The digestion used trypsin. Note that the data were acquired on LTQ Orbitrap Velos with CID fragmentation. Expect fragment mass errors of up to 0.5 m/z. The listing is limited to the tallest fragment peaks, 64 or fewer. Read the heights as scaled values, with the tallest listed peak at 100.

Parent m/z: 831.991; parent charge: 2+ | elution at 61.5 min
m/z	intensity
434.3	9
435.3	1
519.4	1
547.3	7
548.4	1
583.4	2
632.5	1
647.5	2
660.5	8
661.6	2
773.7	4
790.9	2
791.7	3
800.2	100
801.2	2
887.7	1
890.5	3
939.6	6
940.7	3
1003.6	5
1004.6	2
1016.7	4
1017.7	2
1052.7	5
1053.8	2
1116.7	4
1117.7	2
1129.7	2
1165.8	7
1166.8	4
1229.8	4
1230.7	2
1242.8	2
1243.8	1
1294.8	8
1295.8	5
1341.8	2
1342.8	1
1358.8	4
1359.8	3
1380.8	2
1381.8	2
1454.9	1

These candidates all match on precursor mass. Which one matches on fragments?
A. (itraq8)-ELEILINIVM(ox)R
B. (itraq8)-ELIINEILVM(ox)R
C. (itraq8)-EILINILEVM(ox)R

Answer: B
b and y ions with a match: 7 for A, 14 for B and 11 for C.

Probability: 0.99
Ion assignments: 434.3 -> b1; 435.3 -> b1 iso1; 519.4 -> a2; 547.3 -> b2; 548.4 -> b2 iso1; 632.5 -> a3; 660.5 -> b3; 661.6 -> b3 iso1; 773.7 -> b4; 890.5 -> y7; 1003.6 -> y8; 1004.6 -> y8 iso1; 1016.7 -> b6; 1017.7 -> b6 iso1; 1116.7 -> y9; 1117.7 -> y9 iso1; 1129.7 -> b7; 1229.8 -> y10; 1230.7 -> y10 iso1; 1242.8 -> b8; 1243.8 -> b8 iso1